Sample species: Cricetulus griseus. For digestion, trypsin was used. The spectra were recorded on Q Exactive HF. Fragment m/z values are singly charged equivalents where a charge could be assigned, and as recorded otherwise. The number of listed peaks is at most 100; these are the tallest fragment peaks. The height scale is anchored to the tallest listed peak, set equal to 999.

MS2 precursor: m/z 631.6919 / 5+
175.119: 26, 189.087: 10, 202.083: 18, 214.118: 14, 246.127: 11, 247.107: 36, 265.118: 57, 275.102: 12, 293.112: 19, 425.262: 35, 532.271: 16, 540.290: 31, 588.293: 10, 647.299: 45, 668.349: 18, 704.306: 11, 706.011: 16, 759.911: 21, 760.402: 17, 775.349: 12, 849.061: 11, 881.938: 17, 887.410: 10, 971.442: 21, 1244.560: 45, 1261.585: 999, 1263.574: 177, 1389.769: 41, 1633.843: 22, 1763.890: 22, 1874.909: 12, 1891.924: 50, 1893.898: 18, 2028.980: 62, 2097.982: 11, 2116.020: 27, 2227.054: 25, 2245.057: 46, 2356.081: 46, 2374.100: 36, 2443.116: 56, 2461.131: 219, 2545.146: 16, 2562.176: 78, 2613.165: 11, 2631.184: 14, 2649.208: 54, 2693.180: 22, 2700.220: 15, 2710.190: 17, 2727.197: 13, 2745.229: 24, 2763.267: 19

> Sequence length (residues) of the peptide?
A total of 26 residues.

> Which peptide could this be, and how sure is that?
EYVNSTSEESHEEDEIRPVQQQDLHR
Conf.: very high
Not ruled out: none

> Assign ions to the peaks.
2461.131 → y20
2562.176 → y21
2028.980 → y16
265.118 → a2
2443.116 → y20-H2O
2649.208 → y22
1891.924 → y15
2356.081 → y19-H2O
2245.057 → y18
1389.769 → y11
2374.100 → y19
425.262 → y3
540.290 → y4
2116.020 → y17
175.119 → y1
2227.054 → y18-H2O
2745.229 → y23-H2O
1633.843 → y13
759.911 → y12 2+
293.112 → b2
2763.267 → y23
668.349 → y5
202.083 → NS internal
881.938 → y14 2+
706.011 → y17 3+
2545.146 → y21-NH3
2631.184 → y22-H2O
214.118 → VN internal
1874.909 → y15-NH3
275.102 → b2-H2O
588.293 → y14 3+
189.087 → ST internal

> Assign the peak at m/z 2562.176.
m/z 2562.176 is assigned as y21, that is, the last 21 residues (TSEESHEEDEIRPVQQQDLHR), charge 1+.

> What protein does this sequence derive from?
Outer mitochondrial transmembrane helix translocase (Atad1, A0A8C2LQ05), residues 313 to 338 (not unique: other genes encoding it, 2).

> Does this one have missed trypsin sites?
Missed cleavages: none.

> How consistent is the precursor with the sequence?
Error -0.1 ppm vs. calculated m/z 631.6920.